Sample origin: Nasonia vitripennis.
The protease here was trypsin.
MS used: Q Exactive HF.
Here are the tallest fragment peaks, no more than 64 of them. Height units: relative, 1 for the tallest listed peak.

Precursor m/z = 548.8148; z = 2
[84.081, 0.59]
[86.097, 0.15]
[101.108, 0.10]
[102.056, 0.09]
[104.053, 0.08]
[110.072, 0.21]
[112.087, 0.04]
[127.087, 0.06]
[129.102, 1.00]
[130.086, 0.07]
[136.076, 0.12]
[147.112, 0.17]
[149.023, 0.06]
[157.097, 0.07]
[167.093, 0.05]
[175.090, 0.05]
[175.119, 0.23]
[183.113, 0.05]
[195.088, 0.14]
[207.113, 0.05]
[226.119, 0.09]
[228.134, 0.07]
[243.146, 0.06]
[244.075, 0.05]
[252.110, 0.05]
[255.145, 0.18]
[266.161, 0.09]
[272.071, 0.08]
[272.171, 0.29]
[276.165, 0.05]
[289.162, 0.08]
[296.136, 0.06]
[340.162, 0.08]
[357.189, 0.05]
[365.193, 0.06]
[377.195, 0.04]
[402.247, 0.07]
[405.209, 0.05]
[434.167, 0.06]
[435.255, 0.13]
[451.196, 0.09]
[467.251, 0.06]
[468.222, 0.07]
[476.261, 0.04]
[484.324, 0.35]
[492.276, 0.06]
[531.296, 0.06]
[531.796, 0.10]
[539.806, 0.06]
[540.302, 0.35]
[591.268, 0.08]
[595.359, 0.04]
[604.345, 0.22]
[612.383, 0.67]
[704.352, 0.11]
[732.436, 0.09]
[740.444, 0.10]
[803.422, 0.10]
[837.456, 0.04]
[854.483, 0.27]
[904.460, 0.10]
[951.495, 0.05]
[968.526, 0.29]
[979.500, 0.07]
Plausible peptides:
  KNNQPLLNR	high
Chemical formula: C46H81N17O14 | Precursor error: +0.1 ppm | Matched intensity: 41% | Measured neutral mass: 1095.615 Da | Residues whose order the peaks leave open: P5-L6
Annotation:
y1 175.119
y2 289.162
y3 402.247
y5 612.383
y6 740.444
y7 854.483
y8 968.526
b2 243.146
b3 357.189
y5-NH3 595.359
y7-NH3 837.456
y8-NH3 951.495
b2-NH3 226.119
b3-NH3 340.162
b4-NH3 468.222
a1 101.108
p-H2O++ 539.806
p-NH3++ 540.302
imm. K-NH3 84.081
imm. L/I 86.097
imm. R-NH3 112.087